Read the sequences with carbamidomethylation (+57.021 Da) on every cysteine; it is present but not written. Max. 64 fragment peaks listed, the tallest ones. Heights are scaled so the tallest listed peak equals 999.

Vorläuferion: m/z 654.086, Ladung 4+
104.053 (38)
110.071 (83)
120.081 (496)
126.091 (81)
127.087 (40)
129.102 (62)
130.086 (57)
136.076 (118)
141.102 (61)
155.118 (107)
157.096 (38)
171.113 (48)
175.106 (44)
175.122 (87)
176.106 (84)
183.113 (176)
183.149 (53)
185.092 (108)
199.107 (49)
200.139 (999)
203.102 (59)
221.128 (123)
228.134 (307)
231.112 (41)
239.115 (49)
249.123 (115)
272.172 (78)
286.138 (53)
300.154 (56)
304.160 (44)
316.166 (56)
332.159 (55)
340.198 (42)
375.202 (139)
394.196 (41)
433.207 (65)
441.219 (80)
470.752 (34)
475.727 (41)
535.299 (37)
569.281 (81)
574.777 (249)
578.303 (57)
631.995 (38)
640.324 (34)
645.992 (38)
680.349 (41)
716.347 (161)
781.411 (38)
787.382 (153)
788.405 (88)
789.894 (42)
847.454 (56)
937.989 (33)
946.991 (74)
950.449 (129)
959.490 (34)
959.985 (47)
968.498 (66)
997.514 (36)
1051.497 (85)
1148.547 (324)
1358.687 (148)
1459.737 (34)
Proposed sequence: NLFTTTPAK(carb)HTPLPTYAFQHER
Estimated confidence: 70%
Other possibilities: none of these (30%)
Observed mass: 2612.315 Da
Explained peaks:
175.12 → y1+
304.16 → y2+
441.22 → y3+
569.28 → y4+
716.35 → y5+
787.38 → y6+
394.20 → y6++
950.45 → y7+
475.73 → y7++
1051.50 → y8+
1148.55 → y9+
574.78 → y9++
1358.69 → y11+
1459.74 → y12+
968.50 → y16++
645.99 → y16+++
228.13 → b2+
375.20 → b3+
789.89 → y13-H2O++
959.49 → y16-H2O++
959.99 → y16-NH3++
200.14 → a2+
171.11 → int TP-CO
175.11 → int TT-CO
185.09 → int TT-H2O
199.11 → int TP
203.10 → int TT
221.13 → int FT-CO
231.11 → int FT-H2O
239.12 → int HT
249.12 → int FT
300.15 → int TTP
340.20 → int PAK(carb)
433.21 → int PTYA
578.30 → int PAK(carb)HT
110.07 → immonium H
120.08 → immonium F
136.08 → immonium Y

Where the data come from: The sample originates from Streptomyces coelicolor. The study maps lysine acetylation and succinylation in Streptomyces coelicolor and tests how deleting the sirtuin-type deacylases CobB1 and CobB2 changes them. Wild type was profiled for the acetylome, and wild type, ∆SccobB1 and ∆SccobB2 were quantified in three biological replicates after antibody enrichment of acetylated or succinylated peptides. Sample conditions: strain: M145; material: mycelium cells; medium: TSB with 50 mM glucose; time: log phase, 2 days. Proteins were cut into peptides with trypsin. The spectra come from Q Exactive HF-X, and fragmentation was by HCD.